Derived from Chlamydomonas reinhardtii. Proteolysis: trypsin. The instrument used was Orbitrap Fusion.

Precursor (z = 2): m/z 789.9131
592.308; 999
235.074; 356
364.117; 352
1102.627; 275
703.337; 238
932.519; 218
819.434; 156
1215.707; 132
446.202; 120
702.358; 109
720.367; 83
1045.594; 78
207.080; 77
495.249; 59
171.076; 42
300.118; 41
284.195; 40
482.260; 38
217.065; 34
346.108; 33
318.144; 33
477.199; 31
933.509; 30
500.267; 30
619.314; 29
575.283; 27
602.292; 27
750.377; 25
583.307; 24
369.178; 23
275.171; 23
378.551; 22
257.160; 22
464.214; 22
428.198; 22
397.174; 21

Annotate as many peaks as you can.
b2-CH4SO at 171.076 | a2 at 207.080 | b2-H2O at 217.065 | b2 at 235.074 | y2-H2O at 257.160 | y2 at 275.171 | internal-LGL at 284.195 | b3-CH4SO at 300.118 | internal-PGY at 318.144 | b3-H2O at 346.108 | b3 at 364.117 | internal-QPGY at 446.202 | b4 at 477.199 | y5-NH3 at 575.283 | b6-CH4SO at 583.307 | y5 at 592.308 | y6-NH3 at 703.337 | y6 at 720.367 | y7 at 819.434 | y8 at 932.519 | y9 at 1045.594 | y10 at 1102.627 | y11 at 1215.707

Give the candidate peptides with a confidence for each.
M(ox)SELGLLVQPGYQK [almost certain]

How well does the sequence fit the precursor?
Against the calculated m/z of 789.9134, the error is -0.4 ppm.

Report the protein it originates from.
TROVE domain-containing protein (CHLRE_17g725750v5, A0A2K3CQL0), residues 492 to 505.